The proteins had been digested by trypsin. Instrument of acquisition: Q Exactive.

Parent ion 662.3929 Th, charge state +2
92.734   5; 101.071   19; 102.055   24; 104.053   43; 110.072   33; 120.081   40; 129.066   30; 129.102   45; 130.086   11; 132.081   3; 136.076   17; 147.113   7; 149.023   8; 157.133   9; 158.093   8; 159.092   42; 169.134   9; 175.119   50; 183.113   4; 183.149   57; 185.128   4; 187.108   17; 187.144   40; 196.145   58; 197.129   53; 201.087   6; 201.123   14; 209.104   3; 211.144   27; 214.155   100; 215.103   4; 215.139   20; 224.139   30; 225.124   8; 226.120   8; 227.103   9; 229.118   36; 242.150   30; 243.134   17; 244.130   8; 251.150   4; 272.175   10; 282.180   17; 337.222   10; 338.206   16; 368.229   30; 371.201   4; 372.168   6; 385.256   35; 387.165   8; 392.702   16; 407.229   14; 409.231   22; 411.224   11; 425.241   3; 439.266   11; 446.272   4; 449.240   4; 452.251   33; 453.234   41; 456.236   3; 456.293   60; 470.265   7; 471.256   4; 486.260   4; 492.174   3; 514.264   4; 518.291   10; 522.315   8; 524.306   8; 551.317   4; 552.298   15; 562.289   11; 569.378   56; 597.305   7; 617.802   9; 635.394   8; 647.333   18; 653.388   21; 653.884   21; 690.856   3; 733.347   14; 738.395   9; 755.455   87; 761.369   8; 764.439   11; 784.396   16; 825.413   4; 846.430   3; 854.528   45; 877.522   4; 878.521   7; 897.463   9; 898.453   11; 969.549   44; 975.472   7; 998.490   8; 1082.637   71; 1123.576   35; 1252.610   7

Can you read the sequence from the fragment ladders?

The neutral mass of the precursor (m/z 662.3929, 2+) is 1322.771 Da.

Here is the y series, read from the C-terminus and starting from water plus a proton (19.018):
y1 175.119: +156.101 = R
y3 385.256: +210.137 = possibly L/I + P
y4 456.293: +71.037 = A
y5 569.378: +113.085 = L/I
y6 755.455: +186.077 = W
y7 854.528: +99.073 = V
y8 969.549: +115.021 = D
y9 1082.637: +113.088 = L/I
Gap between the last y ion and the whole peptide (MH+): 241.14 = possibly L/I + Q

b ladder (N-terminus first), start = proton (1.007):
b2 242.150: +241.143 = possibly L/I + Q
b4 470.265: +228.115 = possibly D + L/I, or E + V

These singly charged ions give only part of the sequence: <gap 241.143>LDVWLA<gap 210.137>R. Each L may be isoleucine.

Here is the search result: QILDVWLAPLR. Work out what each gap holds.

241.143 Da is QI, whose residues add up to 241.143.
210.137 Da is PL, whose residues add up to 210.137.
Peptide mass: 1322.771 Da (calculated).

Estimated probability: 99%
Fragment assignments: a(1) 101.071; int(LA-CO) 157.133; y(1)-NH3 158.093; immonium W 159.092; y(1) 175.119; int(PL-CO) 183.149; int(LA) 185.128; int(DV-CO) 187.108; int(LD-CO) 201.123; int(PL) 211.144; a(2) 214.155; int(DV) 215.103; b(2)-H2O 224.139; b(2)-NH3 225.124; int(LD) 229.118; b(2) 242.150; int(LAP) 282.180; b(3)-H2O 337.222; b(3)-NH3 338.206; y(3)-NH3 368.229; y(3) 385.256; y(4)-NH3 439.266; b(4)-H2O 452.251; b(4)-NH3 453.234; y(4) 456.293; b(4) 470.265; int(LDVW) 514.264; b(5)-H2O 551.317; b(5)-NH3 552.298; y(5) 569.378; parent-H2O 2+ 653.388; parent-NH3 2+ 653.884; y(6) 755.455; y(7) 854.528; y(8) 969.549; y(9) 1082.637